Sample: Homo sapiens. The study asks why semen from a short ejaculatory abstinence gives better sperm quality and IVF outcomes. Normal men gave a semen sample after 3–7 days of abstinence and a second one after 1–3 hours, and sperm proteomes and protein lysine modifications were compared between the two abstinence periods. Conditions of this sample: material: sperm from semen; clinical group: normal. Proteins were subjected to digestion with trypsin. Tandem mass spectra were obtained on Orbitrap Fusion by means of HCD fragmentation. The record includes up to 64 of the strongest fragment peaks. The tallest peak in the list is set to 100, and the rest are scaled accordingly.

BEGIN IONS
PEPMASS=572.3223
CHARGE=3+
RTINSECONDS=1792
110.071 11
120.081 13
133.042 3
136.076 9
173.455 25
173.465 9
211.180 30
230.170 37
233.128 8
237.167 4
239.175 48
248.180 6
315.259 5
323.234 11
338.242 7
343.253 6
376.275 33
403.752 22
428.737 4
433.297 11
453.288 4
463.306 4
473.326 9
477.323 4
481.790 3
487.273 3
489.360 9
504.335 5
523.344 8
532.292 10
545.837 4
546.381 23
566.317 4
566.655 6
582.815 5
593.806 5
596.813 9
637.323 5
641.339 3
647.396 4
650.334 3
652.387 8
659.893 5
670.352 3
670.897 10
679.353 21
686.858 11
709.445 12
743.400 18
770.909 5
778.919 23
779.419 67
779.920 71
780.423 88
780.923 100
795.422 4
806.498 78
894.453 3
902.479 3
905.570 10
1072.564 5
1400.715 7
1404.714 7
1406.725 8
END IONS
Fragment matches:
376.28  y1
523.34  y2
652.39  y3
902.48  y5
593.81  y7++
637.32  y8++
686.86  y9++
343.25  b1
532.29  b7++
596.81  b8++
670.35  b9++
315.26  a1
566.32  precursor-H2O+++
110.07  immonium H
120.08  immonium F
230.17  whole tag
566.66  precursor-H2O+++ iso1
Ranking:
  [+229.1629]-LVSHFVEEFK[+229.1629], carrying a sodium ion in place of a proton (+21.982 Da) at an undetermined site, 40%